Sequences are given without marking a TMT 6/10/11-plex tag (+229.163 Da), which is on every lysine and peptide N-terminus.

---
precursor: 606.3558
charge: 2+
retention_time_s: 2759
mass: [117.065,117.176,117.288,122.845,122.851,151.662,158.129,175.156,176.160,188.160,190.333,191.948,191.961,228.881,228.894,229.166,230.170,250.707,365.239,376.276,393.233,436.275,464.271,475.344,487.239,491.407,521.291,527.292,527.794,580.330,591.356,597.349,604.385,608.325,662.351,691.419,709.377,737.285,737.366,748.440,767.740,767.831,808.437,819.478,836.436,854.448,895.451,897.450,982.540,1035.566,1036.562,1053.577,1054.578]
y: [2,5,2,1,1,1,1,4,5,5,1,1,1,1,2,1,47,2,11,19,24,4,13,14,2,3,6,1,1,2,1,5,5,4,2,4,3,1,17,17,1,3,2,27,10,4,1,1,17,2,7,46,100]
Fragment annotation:
* 376.28 = y1 +K
* 475.34 = y2 +V
* 604.39 = y3 +E
* 691.42 = y4 +S
* 748.44 = y5 +G
* 819.48 = y6 +A
* 393.23 = b1 +Y
* 464.27 = b2 +A
* 521.29 = b3 +G
* 608.33 = b4 +S
* 737.37 = b5 +E
* 836.44 = b6 +V
* 365.24 = a1
* 436.28 = a2
* 580.33 = a4
* 709.38 = a5
* 808.44 = a6
* 597.35 = precursor-H2O++
* 230.17 = intact tag
Interpretation: YAGSEVK - 99%
PTMs: only the fixed ones | Elemental formula: C49[13C]8H92N10[15N]2O16 | Precursor error: +0.6 ppm | Matched intensity: 51% | Cleavages seen: 6 of 6 | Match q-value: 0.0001 | Protein match: Co-chaperonin GroES (groES, A0A0D6U5D8) | Protein positions: 69-75 | Taxon: Lacticaseibacillus rhamnosus | Order taken from the database: none

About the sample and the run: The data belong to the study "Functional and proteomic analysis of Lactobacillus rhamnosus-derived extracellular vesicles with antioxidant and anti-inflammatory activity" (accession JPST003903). The sample material stems from Lacticaseibacillus rhamnosus. Experimental condition: strain: BS-Pro-8 (KCTC 15876BP); material: bacterial vesicles (extracellular vesicles and cell-derived vesicles, pooled); method: TMT 6-plex, nano-LC C18, Orbitrap Exploris 480; tmt channels: extracellular vesicles and cell-derived vesicles. Proteolysis was carried out with trypsin. How were the ions fragmented? By HCD.